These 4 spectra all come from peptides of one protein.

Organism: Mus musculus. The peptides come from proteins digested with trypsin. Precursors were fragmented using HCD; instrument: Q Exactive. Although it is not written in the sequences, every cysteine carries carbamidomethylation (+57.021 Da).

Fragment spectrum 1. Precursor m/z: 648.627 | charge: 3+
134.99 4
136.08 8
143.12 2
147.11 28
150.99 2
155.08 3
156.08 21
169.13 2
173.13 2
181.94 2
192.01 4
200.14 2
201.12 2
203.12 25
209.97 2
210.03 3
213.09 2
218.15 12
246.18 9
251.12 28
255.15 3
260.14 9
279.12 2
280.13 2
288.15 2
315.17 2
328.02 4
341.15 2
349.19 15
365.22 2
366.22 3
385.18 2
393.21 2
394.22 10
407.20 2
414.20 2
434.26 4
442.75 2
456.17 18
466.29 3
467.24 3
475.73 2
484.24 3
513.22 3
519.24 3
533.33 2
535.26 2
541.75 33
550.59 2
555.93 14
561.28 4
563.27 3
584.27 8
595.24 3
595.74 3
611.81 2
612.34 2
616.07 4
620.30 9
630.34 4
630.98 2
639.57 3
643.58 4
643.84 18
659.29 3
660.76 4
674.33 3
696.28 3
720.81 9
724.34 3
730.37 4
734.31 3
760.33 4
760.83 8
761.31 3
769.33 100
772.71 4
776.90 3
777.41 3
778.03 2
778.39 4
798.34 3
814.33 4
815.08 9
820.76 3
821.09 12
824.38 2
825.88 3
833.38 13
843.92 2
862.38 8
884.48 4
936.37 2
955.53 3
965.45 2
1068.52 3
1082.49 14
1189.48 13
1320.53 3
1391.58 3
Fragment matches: y1 (147.11), y2 (218.15), y3 (349.19), y6 (724.34), y9 (1082.49), y9^2 (541.75), y13^2 (720.81), y14^2 (769.33), y14^3 (513.22), y15^2 (833.38), y15^3 (555.93), b2 (279.12), b8 (862.38), b14^2 (798.34), y2-H2O (200.14), y2-NH3 (201.12), y14-H2O^2 (760.33), y14-NH3^2 (760.83), y15-H2O^2 (824.38), a2 (251.12), int(PG) (155.08), int(PD) (213.09), int(MK) (260.14), int(PGGE) (341.15), int(PGGEN[+0.9840]) (456.17), imm(Y) (136.08)
Possible sequences:
- FMKPGGEN[+0.9840]SRDYPDMAK, 99%

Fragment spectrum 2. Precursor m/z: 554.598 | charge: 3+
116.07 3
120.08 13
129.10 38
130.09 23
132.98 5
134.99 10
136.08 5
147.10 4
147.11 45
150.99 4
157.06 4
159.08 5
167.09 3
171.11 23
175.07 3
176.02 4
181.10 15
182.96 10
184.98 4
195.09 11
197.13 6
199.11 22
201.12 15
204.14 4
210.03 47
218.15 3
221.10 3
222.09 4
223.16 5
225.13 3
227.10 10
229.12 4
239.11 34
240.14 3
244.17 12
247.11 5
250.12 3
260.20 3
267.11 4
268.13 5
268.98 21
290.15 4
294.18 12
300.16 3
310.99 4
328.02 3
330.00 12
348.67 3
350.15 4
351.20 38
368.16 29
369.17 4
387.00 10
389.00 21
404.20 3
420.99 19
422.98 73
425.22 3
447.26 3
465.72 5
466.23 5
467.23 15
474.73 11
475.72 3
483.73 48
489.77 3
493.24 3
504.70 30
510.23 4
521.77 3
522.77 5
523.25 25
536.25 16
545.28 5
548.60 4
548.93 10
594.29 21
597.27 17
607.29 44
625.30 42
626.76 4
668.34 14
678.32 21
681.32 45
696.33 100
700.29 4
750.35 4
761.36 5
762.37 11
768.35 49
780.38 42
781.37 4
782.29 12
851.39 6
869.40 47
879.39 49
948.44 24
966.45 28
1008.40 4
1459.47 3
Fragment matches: y1 (147.11), y2 (294.18), y3 (351.20), y4 (466.23), y5 (523.25), y6 (594.29), y7 (681.32), y8 (768.35), y9 (869.40), y10 (966.45), y10^2 (483.73), b2 (239.11), b3 (368.16), b4 (467.23), b6 (625.30), b7 (696.33), b7^2 (348.67), y1-H2O (129.10), y1-NH3 (130.09), y9-H2O (851.39), y10-H2O (948.44), y10-H2O^2 (474.73), b2-H2O (221.10), b3-H2O (350.15), b5-H2O (536.25), b6-H2O (607.29), b7-H2O (678.32), a7 (668.34), p-H2O^3 (548.60), int(SS-H2O) (157.06), int(SA) (159.08), int(PT-CO) (171.11), int(SS) (175.07), int(PT-H2O) (181.10), int(PT) (199.11), int(Q[+0.9840]V-CO) (201.12), int(Q[+0.9840]V) (229.12), int(AAP) (240.14), int(HQ[+0.9840]) (267.11), imm(F) (120.08)
Possible sequences:
- THQ[+0.9840]VSAAPTSSAGDGFK, 99%

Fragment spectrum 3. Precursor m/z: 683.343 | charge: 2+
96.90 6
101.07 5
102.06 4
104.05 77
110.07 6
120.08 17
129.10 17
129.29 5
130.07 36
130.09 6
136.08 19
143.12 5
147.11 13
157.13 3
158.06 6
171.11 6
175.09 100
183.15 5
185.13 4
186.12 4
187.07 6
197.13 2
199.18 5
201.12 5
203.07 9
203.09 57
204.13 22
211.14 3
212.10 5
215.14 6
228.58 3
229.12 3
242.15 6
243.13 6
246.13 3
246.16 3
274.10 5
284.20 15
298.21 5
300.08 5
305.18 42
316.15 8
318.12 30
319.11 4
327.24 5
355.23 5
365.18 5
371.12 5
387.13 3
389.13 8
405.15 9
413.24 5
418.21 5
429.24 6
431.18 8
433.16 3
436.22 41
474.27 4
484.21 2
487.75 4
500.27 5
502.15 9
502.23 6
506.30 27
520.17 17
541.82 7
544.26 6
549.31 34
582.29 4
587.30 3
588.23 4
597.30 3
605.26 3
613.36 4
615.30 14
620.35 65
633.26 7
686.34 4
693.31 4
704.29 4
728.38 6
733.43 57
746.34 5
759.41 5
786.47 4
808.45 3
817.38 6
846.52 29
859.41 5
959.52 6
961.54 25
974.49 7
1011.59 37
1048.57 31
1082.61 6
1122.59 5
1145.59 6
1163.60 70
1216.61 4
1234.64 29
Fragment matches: y1 (147.11), y2 (204.13), y3 (305.18), y4 (436.22), y5 (549.31), y6 (620.35), y7 (733.43), y9 (961.54), y10 (1048.57), y11 (1163.60), y12 (1234.64), b2 (203.09), b3 (318.12), b4 (405.15), b5 (520.17), b6 (633.26), b7 (746.34), b8 (817.38), y1-H2O (129.10), y1-NH3 (130.09), y2-H2O (186.12), y4-H2O (418.21), y11-H2O (1145.59), b4-H2O (387.13), a2 (175.09), a6 (605.26), int(LA-CO) (157.13), int(LA) (185.13), int(AD) (187.07), int(DL-CO) (201.12), int(DS) (203.07), int(DL) (229.12), int(ADS) (274.10), int(LLA) (298.21), int(SDL) (316.15), int(ADSD) (389.13), int(DLLA) (413.24), imm(M) (104.05)
Possible sequences:
- MADSDLLALMTGK, 99%

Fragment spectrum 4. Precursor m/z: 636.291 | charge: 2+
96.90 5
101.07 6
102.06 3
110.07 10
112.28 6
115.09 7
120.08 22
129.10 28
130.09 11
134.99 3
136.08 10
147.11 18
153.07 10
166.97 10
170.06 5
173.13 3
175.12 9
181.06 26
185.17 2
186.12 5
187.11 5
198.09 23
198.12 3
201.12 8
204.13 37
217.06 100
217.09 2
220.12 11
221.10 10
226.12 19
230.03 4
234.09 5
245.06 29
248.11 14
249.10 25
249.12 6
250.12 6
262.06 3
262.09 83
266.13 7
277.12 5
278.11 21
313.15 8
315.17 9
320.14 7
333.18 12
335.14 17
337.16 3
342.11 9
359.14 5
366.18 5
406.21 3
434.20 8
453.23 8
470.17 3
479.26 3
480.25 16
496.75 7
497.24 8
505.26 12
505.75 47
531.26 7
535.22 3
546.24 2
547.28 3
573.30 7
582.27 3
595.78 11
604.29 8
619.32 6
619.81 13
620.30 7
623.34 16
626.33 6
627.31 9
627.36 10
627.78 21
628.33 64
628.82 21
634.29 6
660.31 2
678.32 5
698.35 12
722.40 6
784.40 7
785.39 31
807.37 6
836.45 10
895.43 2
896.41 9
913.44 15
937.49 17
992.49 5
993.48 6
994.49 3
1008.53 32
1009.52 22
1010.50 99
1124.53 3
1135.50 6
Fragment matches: y1 (147.11), y2 (204.13), y3 (333.18), y4 (480.25), y6 (698.35), y7 (785.39), y8 (913.44), y9 (1010.50), y9^2 (505.75), b2 (262.09), b3 (359.14), y1-H2O (129.10), y1-NH3 (130.09), y2-H2O (186.12), y2-NH3 (187.11), y3-H2O (315.17), y8-H2O (895.43), y8-NH3 (896.41), y9-H2O (992.49), y9-NH3 (993.48), y9-H2O^2 (496.75), y9-NH3^2 (497.24), b2-CH4SO (198.09), b2-NH3 (245.06), b3-NH3 (342.11), b4-NH3 (470.17), a2 (234.09), p-CH4SO^2 (604.29), p-NH3^2 (627.78), int(PQS) (313.15), int(AFF) (366.18), int(QSAF) (434.20), int(PQSAF) (531.26), imm(Q) (101.07), imm(F) (120.08)
Possible sequences:
- M[+15.9949]NPQSAFFQ[+0.9840]GK, 99%

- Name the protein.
  Sterol carrier protein 2 (Scp2, P32020).

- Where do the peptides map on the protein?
  FMKPGGENSRDYPDMAK (24-40), THQVSAAPTSSAGDGFK (416-432), MADSDLLALMTGK (499-511), MNPQSAFFQGK (512-522).

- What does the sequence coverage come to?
  Sequence coverage: 58/547 residues, 11%.